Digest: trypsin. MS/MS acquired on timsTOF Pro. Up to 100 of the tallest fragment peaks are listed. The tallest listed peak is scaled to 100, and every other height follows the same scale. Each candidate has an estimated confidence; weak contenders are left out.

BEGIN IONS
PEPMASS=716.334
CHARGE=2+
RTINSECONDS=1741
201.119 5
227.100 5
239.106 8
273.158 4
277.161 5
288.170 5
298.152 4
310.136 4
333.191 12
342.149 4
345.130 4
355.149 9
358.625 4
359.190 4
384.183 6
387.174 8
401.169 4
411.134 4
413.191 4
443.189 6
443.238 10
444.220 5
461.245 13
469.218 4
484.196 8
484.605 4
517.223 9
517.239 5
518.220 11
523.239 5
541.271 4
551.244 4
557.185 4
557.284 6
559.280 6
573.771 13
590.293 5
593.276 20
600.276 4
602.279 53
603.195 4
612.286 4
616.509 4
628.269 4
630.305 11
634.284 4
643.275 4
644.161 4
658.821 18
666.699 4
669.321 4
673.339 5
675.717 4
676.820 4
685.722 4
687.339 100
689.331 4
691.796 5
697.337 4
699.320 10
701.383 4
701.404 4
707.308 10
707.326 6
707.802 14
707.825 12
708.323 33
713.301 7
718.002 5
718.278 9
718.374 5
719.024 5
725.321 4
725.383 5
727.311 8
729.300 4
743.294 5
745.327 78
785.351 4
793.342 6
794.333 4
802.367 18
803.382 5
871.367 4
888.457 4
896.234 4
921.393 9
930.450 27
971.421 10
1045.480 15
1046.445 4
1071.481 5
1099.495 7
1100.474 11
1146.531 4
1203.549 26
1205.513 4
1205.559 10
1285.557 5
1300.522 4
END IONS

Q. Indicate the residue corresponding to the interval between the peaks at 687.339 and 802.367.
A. Delta = 115.028; match: aspartate (D) (residue mass 115.027).

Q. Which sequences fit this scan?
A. DIGTDKDPEQWK, probability 99%

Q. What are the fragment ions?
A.
333.191: y(2)
461.245: y(3)
590.293: y(4)
687.339: y(5)
802.367: y(6)
930.450: y(7)
1045.480: y(8)
523.239: y(8)++
1146.531: y(9)
573.771: y(9)++
1203.549: y(10)
602.279: y(10)++
658.821: y(11)++
630.305: b(6)
745.327: b(7)
971.421: b(9)
1099.495: b(10)
1285.557: b(11)
643.275: b(11)++
443.238: y(3)-H2O
444.220: y(3)-NH3
669.321: y(5)-H2O
785.351: y(6)-NH3
593.276: y(10)-H2O++
484.196: b(5)-H2O
612.286: b(6)-H2O
727.311: b(7)-H2O
634.284: b(11)-H2O++
201.119: a(2)
1071.481: a(10)
707.326: precursor-H2O++
707.825: precursor-NH3++
227.100: PE internal

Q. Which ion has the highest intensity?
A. Assignment for m/z 687.339: y(5), i.e. the last 5 residues (PEQWK), charge 1+.